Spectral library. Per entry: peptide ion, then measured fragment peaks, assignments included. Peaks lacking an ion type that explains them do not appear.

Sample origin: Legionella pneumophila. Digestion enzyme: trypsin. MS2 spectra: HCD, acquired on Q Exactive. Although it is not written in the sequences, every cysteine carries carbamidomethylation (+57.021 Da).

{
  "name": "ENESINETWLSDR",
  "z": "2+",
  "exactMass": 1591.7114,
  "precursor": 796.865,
  "mz": [102.056, 175.119, 216.098, 226.082, 244.093, 355.125, 373.135, 377.178, 442.157, 490.263, 555.241, 676.343, 777.390, 906.433, 1003.449, 1020.475, 1133.561, 1220.591, 1349.636],
  "intensity": [303, 451, 97, 515, 295, 82, 85, 433, 262, 278, 89, 371, 380, 337, 77, 999, 135, 375, 132],
  "ion": ["a1", "y1", "a2", "b2-18", "b2", "b3-18", "b3", "y3", "b4-18", "y4", "b5-18", "y5", "y6", "y7", "y8-17", "y8", "y9", "y10", "y11"]
}
Reliability: 0.99